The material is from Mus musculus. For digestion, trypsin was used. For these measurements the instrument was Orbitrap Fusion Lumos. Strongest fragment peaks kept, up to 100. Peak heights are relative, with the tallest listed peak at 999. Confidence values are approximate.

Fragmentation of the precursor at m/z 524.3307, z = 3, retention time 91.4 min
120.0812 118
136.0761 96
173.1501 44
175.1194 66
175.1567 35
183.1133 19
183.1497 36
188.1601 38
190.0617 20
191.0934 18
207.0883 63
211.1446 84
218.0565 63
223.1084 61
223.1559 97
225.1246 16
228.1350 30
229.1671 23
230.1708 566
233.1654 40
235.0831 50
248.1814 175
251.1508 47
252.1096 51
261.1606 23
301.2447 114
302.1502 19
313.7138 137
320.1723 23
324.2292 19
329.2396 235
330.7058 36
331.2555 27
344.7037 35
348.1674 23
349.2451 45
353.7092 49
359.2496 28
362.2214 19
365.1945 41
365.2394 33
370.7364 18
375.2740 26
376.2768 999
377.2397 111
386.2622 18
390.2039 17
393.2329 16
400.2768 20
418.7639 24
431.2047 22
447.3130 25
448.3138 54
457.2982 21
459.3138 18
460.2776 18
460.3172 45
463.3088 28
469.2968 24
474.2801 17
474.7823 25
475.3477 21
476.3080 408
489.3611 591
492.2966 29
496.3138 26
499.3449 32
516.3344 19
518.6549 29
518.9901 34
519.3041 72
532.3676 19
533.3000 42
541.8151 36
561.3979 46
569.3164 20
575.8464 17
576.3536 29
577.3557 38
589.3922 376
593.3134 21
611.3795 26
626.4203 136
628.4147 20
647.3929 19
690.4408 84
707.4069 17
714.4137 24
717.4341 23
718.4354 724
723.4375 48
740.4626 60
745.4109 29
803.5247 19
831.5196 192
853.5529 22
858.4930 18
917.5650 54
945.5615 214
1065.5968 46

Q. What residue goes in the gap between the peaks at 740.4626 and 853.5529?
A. The interval measures 113.0903 and matches leucine or isoleucine (L/I), residue mass 113.0841.

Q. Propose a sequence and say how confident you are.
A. {"(tmt)-VFIELNHIK(tmt)": "99%"}

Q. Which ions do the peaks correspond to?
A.
120.08 → Imm-F
223.16 → int. HI-CO
228.14 → int. LN
230.17 → tag ion
233.17 → int. FI-CO
251.15 → int. HI
252.11 → int. NH
261.16 → int. FI
301.24 → a1
313.71 → y3++
329.24 → b1
359.25 → y1-NH3
362.22 → y4-NH3++
365.19 → int. LNH
370.74 → y4++
376.28 → y1
390.20 → int. FIE
418.76 → y5-NH3++
448.31 → a2
476.31 → b2
489.36 → y2
518.65 → parent-NH3+++
518.99 → parent-NH3+++ iso1
533.30 → b7-NH3++
541.82 → b7++
561.40 → a3
589.39 → b3
626.42 → y3
690.44 → a4
718.44 → b4
723.44 → y4-NH3
740.46 → y4
803.52 → a5
831.52 → b5
853.55 → y5
917.57 → a6
945.56 → b6
1065.60 → b7-NH3
Looks chimeric with: (tmt)-FLSHLVDGVK(tmt)/3 at m/z 524.99, with y2 475.35, y3 532.37, b3 577.36, y4 647.39, b4 714.41